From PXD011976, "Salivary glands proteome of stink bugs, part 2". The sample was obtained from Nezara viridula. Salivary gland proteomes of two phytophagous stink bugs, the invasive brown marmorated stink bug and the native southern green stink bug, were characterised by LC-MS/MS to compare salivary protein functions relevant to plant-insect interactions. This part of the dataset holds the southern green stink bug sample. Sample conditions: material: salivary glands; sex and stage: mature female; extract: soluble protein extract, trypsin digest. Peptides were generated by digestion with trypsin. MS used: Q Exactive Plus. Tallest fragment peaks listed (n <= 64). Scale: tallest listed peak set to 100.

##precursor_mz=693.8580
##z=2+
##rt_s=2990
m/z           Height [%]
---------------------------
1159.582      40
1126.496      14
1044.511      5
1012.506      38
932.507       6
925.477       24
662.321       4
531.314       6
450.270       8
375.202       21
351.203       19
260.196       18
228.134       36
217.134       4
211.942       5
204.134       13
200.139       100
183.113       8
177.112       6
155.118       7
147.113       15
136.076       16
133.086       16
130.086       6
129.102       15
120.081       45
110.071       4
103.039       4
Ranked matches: {"NLFSGSSMLVFGK": "almost certain"}
Elemental formula: C63H99N15O18S; Theoretical neutral mass: 1385.7013 Da; Bond coverage: 7 of 12; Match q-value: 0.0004; Source protein: Inter-alpha-trypsin inhibitor heavy chain H4-like (NEZAVI_LOCUS9453, A0A9P0HD59); Protein's organism: Nezara viridula; Order not fixed by the main ion series: N1-L2, G5-L9
Matched peaks: 147.113 -> y1+ | 204.134 -> y2+ | 351.203 -> y3+ | 450.270 -> y4+ | 925.477 -> y9+ | 1012.506 -> y10+ | 1159.582 -> y11+ | 228.134 -> b2+ | 375.202 -> b3+ | 129.102 -> y1-H2O+ | 130.086 -> y1-NH3+ | 200.139 -> a2+ | 120.081 -> imm(F)